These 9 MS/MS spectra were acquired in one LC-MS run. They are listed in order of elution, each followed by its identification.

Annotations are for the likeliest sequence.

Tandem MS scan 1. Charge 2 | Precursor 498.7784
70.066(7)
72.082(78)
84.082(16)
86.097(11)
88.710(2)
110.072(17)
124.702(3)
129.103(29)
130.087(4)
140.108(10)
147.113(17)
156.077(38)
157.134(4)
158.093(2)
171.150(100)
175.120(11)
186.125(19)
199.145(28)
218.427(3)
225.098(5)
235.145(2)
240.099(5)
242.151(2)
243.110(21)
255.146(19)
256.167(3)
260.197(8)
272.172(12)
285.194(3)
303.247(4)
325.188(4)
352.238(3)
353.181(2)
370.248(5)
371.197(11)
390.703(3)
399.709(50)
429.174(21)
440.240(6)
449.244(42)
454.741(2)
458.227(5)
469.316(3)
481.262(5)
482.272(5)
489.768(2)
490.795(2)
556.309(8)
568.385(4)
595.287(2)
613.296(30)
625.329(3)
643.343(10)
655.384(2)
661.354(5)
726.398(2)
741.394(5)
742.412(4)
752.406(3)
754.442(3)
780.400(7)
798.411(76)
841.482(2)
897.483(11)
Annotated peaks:
* 156.077 = y1
* 243.110 = y2
* 429.174 = y4
* 613.296 = y5
* 741.394 = y6
* 371.197 = y6(2+)
* 798.411 = y7
* 399.709 = y7(2+)
* 897.483 = y8
* 449.244 = y8(2+)
* 199.145 = b2
* 256.167 = b3
* 568.385 = b5
* 754.442 = b7
* 841.482 = b8
* 225.098 = y2-H2O
* 595.287 = y5-H2O
* 780.400 = y7-H2O
* 390.703 = y7-H2O(2+)
* 440.240 = y8-H2O(2+)
* 171.150 = a2
* 489.768 = prec-H2O(2+)
* 186.125 = internal GK
* 242.151 = internal K[Propionyl]G
* 285.194 = internal VGK
* 370.248 = internal GKK[Propionyl]
* 458.227 = internal K[Propionyl]GES
* 469.316 = internal VGKK[Propionyl]
* 72.082 = V immonium
* 84.082 = K-NH3 immonium
* 110.072 = H immonium
Likeliest peptide: VVGKK[Propionyl]GESH (prob. 90%)
Order not shown by the fragments: G6-E7

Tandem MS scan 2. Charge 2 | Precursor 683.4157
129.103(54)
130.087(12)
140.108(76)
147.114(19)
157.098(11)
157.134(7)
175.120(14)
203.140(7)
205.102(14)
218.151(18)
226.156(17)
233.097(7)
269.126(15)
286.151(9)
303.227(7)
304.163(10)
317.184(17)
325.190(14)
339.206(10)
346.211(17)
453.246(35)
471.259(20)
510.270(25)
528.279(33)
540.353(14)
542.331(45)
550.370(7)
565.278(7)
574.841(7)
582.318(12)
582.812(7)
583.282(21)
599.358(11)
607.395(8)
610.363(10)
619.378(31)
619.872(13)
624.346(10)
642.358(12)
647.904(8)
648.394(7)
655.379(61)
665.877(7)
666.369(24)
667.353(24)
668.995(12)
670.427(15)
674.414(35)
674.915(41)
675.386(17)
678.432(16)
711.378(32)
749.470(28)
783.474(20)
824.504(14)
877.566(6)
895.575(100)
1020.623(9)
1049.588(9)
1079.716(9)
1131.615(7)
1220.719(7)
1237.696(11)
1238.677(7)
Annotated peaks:
* 147.114 = y1
* 218.151 = y2
* 346.211 = y4
* 542.331 = y6
* 670.427 = y7
* 895.575 = y9
* 540.353 = y10(2+)
* 647.904 = y13(2+)
* 471.259 = b5
* 824.504 = b8
* 1020.623 = b10
* 574.841 = b12(2+)
* 610.363 = b13(2+)
* 129.103 = y1-H2O
* 130.087 = y1-NH3
* 269.126 = b4-H2O
* 453.246 = b5-H2O
* 674.414 = prec-H2O(2+)
* 325.190 = internal PVGA
* 550.370 = internal PKKPV
* 607.395 = internal PKKPVG
* 674.915 = prec-H2O(2+) isotope
Likeliest peptide: AGGTK[Propionyl]PKKPVGAAK (prob. 90%)
Order not shown by the fragments: G2-T4, P6-K7, P9-V10, G11-A12

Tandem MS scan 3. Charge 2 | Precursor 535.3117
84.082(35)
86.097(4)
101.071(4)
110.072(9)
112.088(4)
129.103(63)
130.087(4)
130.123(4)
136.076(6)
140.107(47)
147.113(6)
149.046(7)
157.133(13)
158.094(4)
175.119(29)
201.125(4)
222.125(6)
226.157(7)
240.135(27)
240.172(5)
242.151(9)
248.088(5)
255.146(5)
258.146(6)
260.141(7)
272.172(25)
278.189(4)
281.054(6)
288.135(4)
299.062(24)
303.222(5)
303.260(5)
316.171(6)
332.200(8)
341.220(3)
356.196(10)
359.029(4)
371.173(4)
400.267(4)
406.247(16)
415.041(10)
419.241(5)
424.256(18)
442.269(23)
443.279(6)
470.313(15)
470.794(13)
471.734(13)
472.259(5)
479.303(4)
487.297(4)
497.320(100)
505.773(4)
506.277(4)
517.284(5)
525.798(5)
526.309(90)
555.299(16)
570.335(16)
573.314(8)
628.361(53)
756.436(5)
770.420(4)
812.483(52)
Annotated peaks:
* 175.119 = y1
* 272.172 = y2
* 400.267 = y3
* 497.320 = y4
* 628.361 = y5
* 812.483 = y6
* 470.794 = y7(2+)
* 258.146 = b2
* 442.269 = b3
* 158.094 = y1-NH3
* 255.146 = y2-NH3
* 240.135 = b2-H2O
* 424.256 = b3-H2O
* 555.299 = b4-H2O
* 526.309 = prec-H2O(2+)
* 226.157 = internal PK
* 316.171 = internal K[Propionyl]M
* 84.082 = K-NH3 immonium
* 112.088 = R-NH3 immonium
Likeliest peptide: EKK[Propionyl]MPKPR (prob. 90%)
Order not shown by the fragments: none

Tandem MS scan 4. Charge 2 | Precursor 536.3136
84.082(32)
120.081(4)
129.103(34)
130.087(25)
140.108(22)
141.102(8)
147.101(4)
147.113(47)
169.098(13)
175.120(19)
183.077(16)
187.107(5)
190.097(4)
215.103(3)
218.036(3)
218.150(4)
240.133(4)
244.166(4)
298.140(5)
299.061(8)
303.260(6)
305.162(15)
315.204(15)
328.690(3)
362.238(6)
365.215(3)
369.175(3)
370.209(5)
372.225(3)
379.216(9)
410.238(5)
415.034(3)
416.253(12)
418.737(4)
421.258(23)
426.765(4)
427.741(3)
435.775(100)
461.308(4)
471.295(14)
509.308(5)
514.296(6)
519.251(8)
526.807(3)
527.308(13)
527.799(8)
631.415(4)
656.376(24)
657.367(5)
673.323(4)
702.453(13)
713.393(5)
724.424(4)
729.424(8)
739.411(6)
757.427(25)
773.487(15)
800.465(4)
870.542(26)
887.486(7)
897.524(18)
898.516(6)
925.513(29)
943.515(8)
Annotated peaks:
* 147.113 = y1
* 218.150 = y2
* 315.204 = y3
* 416.253 = y4
* 800.465 = y7
* 656.376 = b5
* 328.690 = b5(2+)
* 757.427 = b6
* 379.216 = b6(2+)
* 427.741 = b7(2+)
* 925.513 = b8
* 129.103 = y1-H2O
* 130.087 = y1-NH3
* 739.411 = b6-H2O
* 370.209 = b6-H2O(2+)
* 418.737 = b7-H2O(2+)
* 244.166 = a2
* 729.424 = a6
* 897.524 = a8
* 527.308 = prec-H2O(2+)
* 527.799 = prec-NH3(2+)
* 84.082 = K-NH3 immonium
Likeliest peptide: K[Propionyl]SIRDTPAK (prob. 90%)
Order not shown by the fragments: K1-S2, I3-D5

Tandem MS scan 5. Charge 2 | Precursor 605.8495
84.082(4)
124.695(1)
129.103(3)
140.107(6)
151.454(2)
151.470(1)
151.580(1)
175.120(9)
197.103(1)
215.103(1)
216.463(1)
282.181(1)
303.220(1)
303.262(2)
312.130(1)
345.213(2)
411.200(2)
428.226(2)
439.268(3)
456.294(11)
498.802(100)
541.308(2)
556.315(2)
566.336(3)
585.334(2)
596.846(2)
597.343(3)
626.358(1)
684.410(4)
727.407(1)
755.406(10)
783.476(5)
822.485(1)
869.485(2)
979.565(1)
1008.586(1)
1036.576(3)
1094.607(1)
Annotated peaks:
* 175.120 = y1
* 456.294 = y3
* 585.334 = y4
* 684.410 = y5
* 783.476 = y6
* 498.802 = y8(2+)
* 556.315 = y9(2+)
* 215.103 = b2
* 428.226 = b4
* 626.358 = b6
* 755.406 = b7
* 1036.576 = b9
* 439.268 = y3-NH3
* 979.565 = y8-NH3
* 1094.607 = y9-NH3
* 411.200 = b4-NH3
* 727.407 = a7
* 1008.586 = a9
* 596.846 = prec-H2O(2+)
* 597.343 = prec-NH3(2+)
* 282.181 = internal PK[Propionyl]
Likeliest peptide: VDGRVVEPK[Propionyl]R (prob. 90%)
Order not shown by the fragments: G3-R4, P8-K9

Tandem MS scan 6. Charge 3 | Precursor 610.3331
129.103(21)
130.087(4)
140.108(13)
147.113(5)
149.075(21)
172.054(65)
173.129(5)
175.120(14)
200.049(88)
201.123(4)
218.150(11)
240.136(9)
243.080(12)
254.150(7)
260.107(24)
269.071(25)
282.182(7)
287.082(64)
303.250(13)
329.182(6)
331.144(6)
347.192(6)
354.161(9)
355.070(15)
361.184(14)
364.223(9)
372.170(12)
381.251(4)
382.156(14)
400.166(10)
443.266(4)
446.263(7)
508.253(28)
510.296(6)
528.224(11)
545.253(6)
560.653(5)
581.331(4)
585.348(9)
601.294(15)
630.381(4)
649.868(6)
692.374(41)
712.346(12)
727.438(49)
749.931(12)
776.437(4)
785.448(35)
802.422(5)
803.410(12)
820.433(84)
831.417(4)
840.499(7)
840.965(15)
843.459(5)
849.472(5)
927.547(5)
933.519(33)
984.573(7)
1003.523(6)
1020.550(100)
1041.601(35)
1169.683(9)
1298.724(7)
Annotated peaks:
* 147.113 = y1
* 218.150 = y2
* 347.192 = y3
* 446.263 = y4
* 630.381 = y5
* 727.438 = y6
* 364.223 = y6(2+)
* 927.547 = y8
* 984.573 = y9
* 1041.601 = y10
* 1169.683 = y11
* 585.348 = y11(2+)
* 1298.724 = y12
* 649.868 = y12(2+)
* 749.931 = y14(2+)
* 785.448 = y15(2+)
* 849.472 = y16(2+)
* 260.107 = b2
* 331.144 = b3
* 692.374 = b13(2+)
* 129.103 = y1-H2O
* 130.087 = y1-NH3
* 201.123 = y2-NH3
* 329.182 = y3-H2O
* 776.437 = y15-H2O(2+)
* 840.965 = y16-NH3(2+)
* 243.080 = b2-NH3
* 400.166 = b4-H2O
* 381.251 = internal PK[Propionyl]V
* 510.296 = internal PK[Propionyl]VE
* 581.331 = internal PK[Propionyl]VEA
Likeliest peptide: MQASIEKGGSLPK[Propionyl]VEAK (prob. 90%)
Order not shown by the fragments: S4-I5, S10-L11

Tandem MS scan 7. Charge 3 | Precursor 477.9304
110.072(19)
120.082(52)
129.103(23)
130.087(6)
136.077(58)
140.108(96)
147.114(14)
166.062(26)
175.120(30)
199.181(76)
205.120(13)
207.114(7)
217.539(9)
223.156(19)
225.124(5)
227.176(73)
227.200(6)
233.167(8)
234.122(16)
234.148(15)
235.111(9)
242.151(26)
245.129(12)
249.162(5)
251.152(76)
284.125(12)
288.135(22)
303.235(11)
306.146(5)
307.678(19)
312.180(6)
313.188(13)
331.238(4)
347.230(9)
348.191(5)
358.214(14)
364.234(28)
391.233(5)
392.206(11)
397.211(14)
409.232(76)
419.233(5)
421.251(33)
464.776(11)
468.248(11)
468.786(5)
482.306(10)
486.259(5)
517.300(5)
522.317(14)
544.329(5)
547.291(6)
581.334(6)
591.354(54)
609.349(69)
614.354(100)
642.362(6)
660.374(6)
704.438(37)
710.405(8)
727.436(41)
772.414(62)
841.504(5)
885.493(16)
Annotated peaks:
* 175.120 = y1
* 312.180 = y2
* 409.232 = y3
* 205.120 = y3(2+)
* 522.317 = y4
* 609.349 = y5
* 772.414 = y6
* 885.493 = y7
* 242.151 = b2
* 313.188 = b3
* 547.291 = b5
* 660.374 = b6
* 392.206 = y3-NH3
* 225.124 = b2-NH3
* 642.362 = b6-H2O
* 288.135 = internal ASF-H2O
* 306.146 = internal ASF
* 348.191 = internal SFL
* 419.233 = internal ASFL
* 110.072 = H immonium
* 120.082 = F immonium
* 136.077 = Y immonium
Likeliest peptide: GK[Propionyl]ASFLYSLPHR (prob. 85%)
Order not shown by the fragments: G1-K2, S4-F5

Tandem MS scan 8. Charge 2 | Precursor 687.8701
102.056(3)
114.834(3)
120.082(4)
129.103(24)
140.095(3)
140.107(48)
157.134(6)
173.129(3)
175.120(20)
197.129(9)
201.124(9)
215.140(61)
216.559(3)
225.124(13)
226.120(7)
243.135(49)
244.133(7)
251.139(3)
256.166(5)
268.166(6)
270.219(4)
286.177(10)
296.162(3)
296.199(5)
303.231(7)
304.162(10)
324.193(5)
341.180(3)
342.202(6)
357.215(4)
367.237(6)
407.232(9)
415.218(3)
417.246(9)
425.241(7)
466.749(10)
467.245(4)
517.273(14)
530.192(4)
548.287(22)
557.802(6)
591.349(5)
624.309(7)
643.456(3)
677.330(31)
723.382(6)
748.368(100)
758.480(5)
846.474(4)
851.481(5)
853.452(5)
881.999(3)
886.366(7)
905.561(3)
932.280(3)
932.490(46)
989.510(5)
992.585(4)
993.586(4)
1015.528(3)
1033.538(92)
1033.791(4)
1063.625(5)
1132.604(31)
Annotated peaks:
* 175.120 = y1
* 304.162 = y2
* 417.246 = y3
* 548.287 = y4
* 677.330 = y5
* 748.368 = y6
* 932.490 = y7
* 466.749 = y7(2+)
* 1033.538 = y8
* 517.273 = y8(2+)
* 1132.604 = y9
* 243.135 = b2
* 342.202 = b3
* 1015.528 = y8-H2O
* 557.802 = y9-H2O(2+)
* 225.124 = b2-H2O
* 324.193 = b3-H2O
* 425.241 = b4-H2O
* 102.056 = a1
* 215.140 = a2
* 173.129 = internal VT-CO
* 201.124 = internal VT
* 256.166 = internal K[Propionyl]A
* 268.166 = internal TK[Propionyl]-H2O
* 286.177 = internal TK[Propionyl]
* 357.215 = internal TK[Propionyl]A
Likeliest peptide: ELVTK[Propionyl]AEMLER (prob. 90%)
Order not shown by the fragments: E1-L2

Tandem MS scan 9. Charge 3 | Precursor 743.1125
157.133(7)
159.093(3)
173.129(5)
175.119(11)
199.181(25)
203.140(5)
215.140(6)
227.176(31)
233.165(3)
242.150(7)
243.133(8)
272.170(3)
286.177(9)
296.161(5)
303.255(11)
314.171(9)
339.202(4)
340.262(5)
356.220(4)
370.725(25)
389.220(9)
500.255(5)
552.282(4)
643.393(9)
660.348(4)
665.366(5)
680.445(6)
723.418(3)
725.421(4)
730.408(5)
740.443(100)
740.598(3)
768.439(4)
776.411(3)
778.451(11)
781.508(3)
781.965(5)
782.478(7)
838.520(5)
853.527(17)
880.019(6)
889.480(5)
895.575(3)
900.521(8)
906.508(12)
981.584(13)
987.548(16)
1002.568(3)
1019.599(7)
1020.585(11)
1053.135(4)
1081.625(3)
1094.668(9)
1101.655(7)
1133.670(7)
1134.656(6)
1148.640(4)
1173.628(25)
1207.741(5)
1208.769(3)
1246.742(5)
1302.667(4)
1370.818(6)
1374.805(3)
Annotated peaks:
* 175.119 = y1
* 643.393 = y5
* 740.443 = y6
* 370.725 = y6(2+)
* 853.527 = y7
* 981.584 = y8
* 1094.668 = y9
* 1370.818 = y11
* 880.019 = y14(2+)
* 227.176 = b2
* 340.262 = b3
* 1020.585 = b8
* 1133.670 = b9
* 1246.742 = b10
* 1374.805 = b11
* 723.418 = y6-NH3
* 1002.568 = b8-H2O
* 199.181 = a2
* 215.140 = internal LE-CO
* 242.150 = internal LQ
* 243.133 = internal LE
* 339.202 = internal QLP
* 356.220 = internal LLE
* 389.220 = internal PYK
* 552.282 = internal PYKY
* 665.366 = internal PYKYL
* 778.451 = internal PYKYLL
Likeliest peptide: ILLEPYKYLLQLPGK[Propionyl]QVR (prob. 90%)
Order not shown by the fragments: P5-K7, G14-V17

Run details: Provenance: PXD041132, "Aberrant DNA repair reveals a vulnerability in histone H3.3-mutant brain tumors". Organism of origin: Homo sapiens. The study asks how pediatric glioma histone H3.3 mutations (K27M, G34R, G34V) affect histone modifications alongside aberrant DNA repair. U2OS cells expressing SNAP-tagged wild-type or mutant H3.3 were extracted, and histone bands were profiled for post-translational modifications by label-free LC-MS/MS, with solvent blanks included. Conditions of this sample: strain: U2OS; material: cells (histone gel bands from total extract). The digest was prepared with trypsin. MS/MS on Q Exactive HF, fragmentation by HCD.